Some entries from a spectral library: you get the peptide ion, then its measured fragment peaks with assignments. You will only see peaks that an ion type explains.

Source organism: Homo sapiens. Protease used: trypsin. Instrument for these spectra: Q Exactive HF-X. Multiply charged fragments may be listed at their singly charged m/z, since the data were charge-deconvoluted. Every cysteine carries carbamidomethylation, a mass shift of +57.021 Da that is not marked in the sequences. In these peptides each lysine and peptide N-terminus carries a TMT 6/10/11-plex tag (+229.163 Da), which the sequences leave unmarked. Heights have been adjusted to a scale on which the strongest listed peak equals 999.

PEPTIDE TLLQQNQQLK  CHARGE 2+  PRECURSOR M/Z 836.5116
101.07	46	immonium Q
230.17	999	tag ion
303.22	109	a1+
331.22	382	b1+
371.17	41	QQN internal
376.28	393	y1+
416.31	97	a2+
426.29	42	b2-H2O+
444.30	404	b2+
489.36	215	y2+
529.39	54	a3+
557.39	309	b3+
617.42	125	y3+
657.45	52	a4+
685.45	222	b4+
745.48	72	y4+
813.51	49	b5+
859.52	120	y5+
927.55	38	b6+
987.58	40	y6+
1098.62	66	y7-NH3+
Estimated confidence: very strong, 99%